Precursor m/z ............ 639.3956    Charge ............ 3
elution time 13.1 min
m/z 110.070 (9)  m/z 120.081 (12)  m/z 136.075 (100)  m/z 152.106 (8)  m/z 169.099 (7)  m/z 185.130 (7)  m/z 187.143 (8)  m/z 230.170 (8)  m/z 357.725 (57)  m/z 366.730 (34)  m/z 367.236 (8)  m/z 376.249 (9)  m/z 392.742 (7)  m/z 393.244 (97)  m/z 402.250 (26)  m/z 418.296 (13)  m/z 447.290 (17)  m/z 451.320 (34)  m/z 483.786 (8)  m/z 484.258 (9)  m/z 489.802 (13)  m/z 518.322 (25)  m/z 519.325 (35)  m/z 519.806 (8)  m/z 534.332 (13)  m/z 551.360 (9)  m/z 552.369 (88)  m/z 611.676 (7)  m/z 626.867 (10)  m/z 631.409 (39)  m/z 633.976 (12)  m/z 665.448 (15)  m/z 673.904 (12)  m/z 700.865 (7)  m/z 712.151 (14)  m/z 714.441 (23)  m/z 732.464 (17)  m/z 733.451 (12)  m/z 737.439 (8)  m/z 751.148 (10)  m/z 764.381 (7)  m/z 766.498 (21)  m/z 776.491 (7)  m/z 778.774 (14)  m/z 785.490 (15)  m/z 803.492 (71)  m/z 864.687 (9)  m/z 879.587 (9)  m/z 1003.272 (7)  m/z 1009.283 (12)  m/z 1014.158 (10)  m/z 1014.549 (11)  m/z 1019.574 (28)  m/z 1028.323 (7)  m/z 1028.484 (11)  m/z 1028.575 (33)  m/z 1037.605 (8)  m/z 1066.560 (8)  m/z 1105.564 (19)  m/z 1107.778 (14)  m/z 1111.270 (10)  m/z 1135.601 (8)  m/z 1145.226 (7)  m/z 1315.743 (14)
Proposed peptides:
#1 (tmtpro)-AAAITAYALTLTK(tmtpro) | very high
Chemical formula: C76[13C]14H152N16[15N]4O24
Precursor error: +0.5 ppm
Matched intensity: 43%
Bonds covered: 11 of 12
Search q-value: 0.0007
Peak annotations:
y1 451.320
y2 552.369
y3 665.448
y4 766.498
y5 879.587
b1 376.249
b2 447.290
b3 518.322
b4 631.409
b5 732.464
b6 803.492
b8 1037.605
b5-H2O 714.441
b6-H2O 785.490
b8-H2O 1019.574
internal AI 185.130
imm(Y) 136.075

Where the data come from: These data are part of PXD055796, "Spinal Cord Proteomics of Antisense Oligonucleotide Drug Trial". organism=Homo sapiens. Urea lysis, LysC/trypsin digestion, HLB desalting, TMT labelling with a pooled internal standard per batch, high-pH reversed-phase offline fractionation, nano C18 180-min gradient, data-dependent HCD MS/MS on Orbitrap Astral. Sample details: run type: fraction series; material: spinal cord tissue; extract: high-pH reversed-phase peptide fraction; fraction: 43. Peptides were produced with trypsin as the protease. Which instrument and fragmentation? Orbitrap Astral and HCD.